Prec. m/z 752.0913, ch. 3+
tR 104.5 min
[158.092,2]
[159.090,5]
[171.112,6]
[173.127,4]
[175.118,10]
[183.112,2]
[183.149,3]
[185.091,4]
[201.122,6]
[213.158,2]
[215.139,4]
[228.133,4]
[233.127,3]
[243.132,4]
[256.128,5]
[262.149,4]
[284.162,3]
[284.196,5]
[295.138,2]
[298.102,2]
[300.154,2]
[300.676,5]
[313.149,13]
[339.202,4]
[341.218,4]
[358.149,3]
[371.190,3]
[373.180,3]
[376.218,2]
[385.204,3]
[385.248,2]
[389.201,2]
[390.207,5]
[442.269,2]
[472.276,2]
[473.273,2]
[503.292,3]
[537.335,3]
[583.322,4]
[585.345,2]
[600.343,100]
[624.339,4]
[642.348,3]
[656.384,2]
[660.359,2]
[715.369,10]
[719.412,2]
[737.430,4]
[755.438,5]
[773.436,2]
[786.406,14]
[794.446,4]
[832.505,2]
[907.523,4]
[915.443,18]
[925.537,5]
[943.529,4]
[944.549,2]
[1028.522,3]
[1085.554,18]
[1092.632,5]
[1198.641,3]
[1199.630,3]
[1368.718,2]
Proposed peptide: ISTTVTGLLGLLGIEADPIQSR
Est. probability: 0.99
Not ruled out: none close
Mods: none
Calculated monoisotopic mass: 2253.2580 Da
Share of listed intensity explained: 72%
Source protein: ATP-binding protein (NITMOv2_0506, A0A0K2G8N2)
Protein positions: 194-215
Species: Nitrospira moscoviensis
Residues whose order the peaks leave open: I1-S2, T3-G7, L9-G10
What each peak is:
y1 175.12
y2 262.15
y3 390.21
y4 503.29
y5 600.34
y5^2 300.68
y6 715.37
y7 786.41
y8 915.44
y9 1028.52
y10 1085.55
y11 1198.64
b2 201.12
b7 660.36
b8 773.44
b10 943.53
y1-17 158.09
y3-17 373.18
y5-17 583.32
b2-18 183.11
b3-18 284.16
b4-18 385.20
b7-18 642.35
b10-18 925.54
a2 173.13
int. GL 171.11
int. IE-28 215.14
int. IE 243.13
int. GLL 284.20
int. GIE 300.15
int. PIQ 339.20
int. GLLG 341.22
int. GIEA 371.19
int. STTV 389.20

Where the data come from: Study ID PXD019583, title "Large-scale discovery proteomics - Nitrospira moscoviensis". The sample analysed here came from Nitrospira moscoviensis. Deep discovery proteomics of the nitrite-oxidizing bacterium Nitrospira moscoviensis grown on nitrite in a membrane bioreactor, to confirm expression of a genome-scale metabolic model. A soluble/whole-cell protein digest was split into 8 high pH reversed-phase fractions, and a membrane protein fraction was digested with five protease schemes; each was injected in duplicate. Recorded for this sample: run type: fraction series; strain: M-1; genome: NZ_CP011801.1; material: cells; medium: NOB mineral salts medium with nitrite; setting: membrane bioreactor, steady state; extract: soluble protein fraction, high pH reversed-phase fractionated; fraction: high pH fraction 8. The digest was prepared with trypsin. These spectra were measured on Q Exactive.